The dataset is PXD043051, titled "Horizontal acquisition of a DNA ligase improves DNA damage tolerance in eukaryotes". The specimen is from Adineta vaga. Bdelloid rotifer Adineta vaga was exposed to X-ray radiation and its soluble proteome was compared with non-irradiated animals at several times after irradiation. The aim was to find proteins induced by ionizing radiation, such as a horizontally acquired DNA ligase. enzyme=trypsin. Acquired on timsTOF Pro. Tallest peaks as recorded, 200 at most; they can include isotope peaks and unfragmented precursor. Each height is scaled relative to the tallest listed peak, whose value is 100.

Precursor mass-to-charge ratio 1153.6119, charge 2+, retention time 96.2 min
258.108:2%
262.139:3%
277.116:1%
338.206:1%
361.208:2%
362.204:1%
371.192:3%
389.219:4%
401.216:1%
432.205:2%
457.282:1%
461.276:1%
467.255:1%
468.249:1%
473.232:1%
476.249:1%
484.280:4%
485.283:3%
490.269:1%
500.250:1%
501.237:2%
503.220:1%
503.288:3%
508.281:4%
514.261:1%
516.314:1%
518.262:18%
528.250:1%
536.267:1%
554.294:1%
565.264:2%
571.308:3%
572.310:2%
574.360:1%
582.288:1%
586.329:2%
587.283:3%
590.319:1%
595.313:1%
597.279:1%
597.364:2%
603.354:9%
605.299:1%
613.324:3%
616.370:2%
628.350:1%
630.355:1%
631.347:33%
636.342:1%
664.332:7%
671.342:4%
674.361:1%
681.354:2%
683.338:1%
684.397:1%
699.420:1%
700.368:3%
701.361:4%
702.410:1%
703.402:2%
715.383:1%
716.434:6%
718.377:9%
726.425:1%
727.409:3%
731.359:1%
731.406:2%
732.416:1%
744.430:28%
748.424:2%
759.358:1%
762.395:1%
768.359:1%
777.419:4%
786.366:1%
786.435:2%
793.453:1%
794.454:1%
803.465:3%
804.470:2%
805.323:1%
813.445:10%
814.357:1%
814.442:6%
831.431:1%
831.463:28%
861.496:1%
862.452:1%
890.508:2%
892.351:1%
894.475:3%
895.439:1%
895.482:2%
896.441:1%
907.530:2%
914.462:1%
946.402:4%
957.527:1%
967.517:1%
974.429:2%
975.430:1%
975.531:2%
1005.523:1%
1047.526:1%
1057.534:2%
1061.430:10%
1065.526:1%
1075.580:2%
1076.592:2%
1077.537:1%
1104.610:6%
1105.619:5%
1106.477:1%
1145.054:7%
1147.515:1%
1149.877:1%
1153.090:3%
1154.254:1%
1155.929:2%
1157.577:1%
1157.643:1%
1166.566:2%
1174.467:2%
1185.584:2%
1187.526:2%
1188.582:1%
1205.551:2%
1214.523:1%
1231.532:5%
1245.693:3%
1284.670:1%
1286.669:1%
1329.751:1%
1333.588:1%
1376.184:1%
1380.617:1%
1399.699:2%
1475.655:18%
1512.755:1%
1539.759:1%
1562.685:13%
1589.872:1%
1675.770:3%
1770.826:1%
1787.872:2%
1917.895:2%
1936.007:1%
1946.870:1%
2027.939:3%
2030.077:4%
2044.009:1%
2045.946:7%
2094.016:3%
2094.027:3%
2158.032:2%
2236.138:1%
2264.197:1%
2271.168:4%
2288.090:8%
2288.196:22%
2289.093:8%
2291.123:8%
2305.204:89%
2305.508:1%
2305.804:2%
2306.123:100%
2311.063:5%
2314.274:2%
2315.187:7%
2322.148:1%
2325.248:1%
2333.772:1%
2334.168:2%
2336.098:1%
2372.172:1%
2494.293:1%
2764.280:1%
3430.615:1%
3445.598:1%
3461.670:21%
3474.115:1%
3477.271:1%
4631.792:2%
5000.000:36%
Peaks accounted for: b4 468.249, y4 516.314, a5 554.294, b5-NH3 565.264, b5 582.288, y5-NH3 613.324, y5 630.355, b6-NH3 664.332, b6 681.354, y6 731.406, y6 M+1 732.416, b7-NH3 777.419, y13^2 813.445, b8-NH3 890.508, y7 894.475, y7 M+1 895.482, b8 907.530, b9-NH3 1005.523, y8 1057.534, b10-NH3 1104.610, b10-NH3 M+1 1105.619, y9 1185.584, y10 1284.670, y11 1399.699, y12 1512.755
Proposed sequence: QPIENVLLDVQYYTNDIIR - strong, 90%
PTMs: none | Theoretical neutral mass: 2305.1954 Da | Intensity explained: 8% | Cleavages seen: 12 of 18 | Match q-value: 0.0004